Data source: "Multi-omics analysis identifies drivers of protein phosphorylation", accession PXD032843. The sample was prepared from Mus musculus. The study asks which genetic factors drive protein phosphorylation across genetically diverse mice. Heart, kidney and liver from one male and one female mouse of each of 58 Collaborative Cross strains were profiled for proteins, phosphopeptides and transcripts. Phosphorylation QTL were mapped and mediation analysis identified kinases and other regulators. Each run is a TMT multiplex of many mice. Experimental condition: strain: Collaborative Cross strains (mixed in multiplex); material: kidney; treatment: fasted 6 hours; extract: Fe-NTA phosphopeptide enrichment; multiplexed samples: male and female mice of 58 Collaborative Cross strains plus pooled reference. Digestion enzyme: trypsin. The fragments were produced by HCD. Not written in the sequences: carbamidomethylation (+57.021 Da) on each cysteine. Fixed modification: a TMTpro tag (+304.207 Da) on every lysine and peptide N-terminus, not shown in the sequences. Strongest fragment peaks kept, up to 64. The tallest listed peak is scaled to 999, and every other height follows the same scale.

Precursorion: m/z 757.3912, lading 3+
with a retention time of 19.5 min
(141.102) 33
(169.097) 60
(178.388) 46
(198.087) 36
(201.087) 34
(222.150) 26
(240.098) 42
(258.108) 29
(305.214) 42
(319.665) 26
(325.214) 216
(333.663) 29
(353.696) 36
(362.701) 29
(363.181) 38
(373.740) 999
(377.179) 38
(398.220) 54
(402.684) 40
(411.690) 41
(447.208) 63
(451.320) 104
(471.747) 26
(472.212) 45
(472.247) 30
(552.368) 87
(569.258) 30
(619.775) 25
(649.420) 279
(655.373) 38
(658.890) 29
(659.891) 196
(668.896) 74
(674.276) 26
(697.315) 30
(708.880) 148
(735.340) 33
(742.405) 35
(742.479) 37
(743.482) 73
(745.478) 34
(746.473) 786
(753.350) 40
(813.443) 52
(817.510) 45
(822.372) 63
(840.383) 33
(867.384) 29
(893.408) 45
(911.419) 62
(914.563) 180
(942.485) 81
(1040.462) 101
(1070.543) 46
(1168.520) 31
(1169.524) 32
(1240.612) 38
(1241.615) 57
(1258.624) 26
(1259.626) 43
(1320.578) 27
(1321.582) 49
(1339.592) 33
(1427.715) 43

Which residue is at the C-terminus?
Lysine, symbol K.

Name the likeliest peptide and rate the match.
S(+79.97)PPSSAEQSTPAPPTK
Posterior probability: 0.99
Next best: none found

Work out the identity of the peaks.
141.102  int(PA-CO)
169.097  int(PA)
201.087  int(AE)
240.098  int(EQ-H2O)
258.108  int(EQ)
305.214  tag ion
325.214  y3^2
373.740  y4^2
451.320  y1
472.212  b1
552.368  y2
569.258  int(PPSSAE)
649.420  y3
655.373  b4-H3PO4
735.340  b4-H2O
742.405  b5-H3PO4
746.473  y4
753.350  b4
813.443  b6-H3PO4
817.510  y5
822.372  b5-H2O
840.383  b5
893.408  b6-H2O
911.419  b6
914.563  y6
942.485  b7-H3PO4
1040.462  b7
1070.543  b8-H3PO4
1168.520  b8
1169.524  b8 M+1
1258.624  b10-H3PO4

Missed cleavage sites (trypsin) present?
There are none.